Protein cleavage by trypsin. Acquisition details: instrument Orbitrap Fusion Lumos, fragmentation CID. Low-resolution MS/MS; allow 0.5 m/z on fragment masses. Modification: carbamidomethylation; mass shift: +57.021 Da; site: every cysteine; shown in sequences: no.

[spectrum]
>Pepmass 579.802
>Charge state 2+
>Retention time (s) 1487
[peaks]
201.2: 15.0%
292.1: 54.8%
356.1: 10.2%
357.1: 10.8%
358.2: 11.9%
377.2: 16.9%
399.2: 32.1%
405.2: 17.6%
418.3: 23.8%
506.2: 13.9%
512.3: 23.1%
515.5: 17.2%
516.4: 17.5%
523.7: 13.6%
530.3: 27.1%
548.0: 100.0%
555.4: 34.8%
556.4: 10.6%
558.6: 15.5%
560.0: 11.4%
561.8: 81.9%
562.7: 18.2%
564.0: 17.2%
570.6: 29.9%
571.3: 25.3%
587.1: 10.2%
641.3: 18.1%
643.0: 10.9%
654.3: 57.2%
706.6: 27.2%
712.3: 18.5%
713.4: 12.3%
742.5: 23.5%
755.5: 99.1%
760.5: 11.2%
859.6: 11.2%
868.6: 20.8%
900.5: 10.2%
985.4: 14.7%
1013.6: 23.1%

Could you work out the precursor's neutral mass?
The m/z less the proton mass (1.00728), all multiplied by 2, is 1157.589 Da.

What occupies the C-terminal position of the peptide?
Arginine, R.

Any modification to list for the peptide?
Yes. Present: oxidation on M4.

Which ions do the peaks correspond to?
mz,ion
399.2,y3 +SHR
512.3,y4 +I
641.3,y5 +E
712.3,y6 +A
859.6,y7 +M[+15.9949]
530.3,y9^2 +SL
760.5,b7
742.5,b7-H2O
570.6,precursor-H2O^2

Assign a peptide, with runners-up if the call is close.
VSLM[+15.9949]AEISHR
Certainty: very high, 99%

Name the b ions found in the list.
b7.

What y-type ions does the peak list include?
y3, y4, y5, y6, y7 and y9.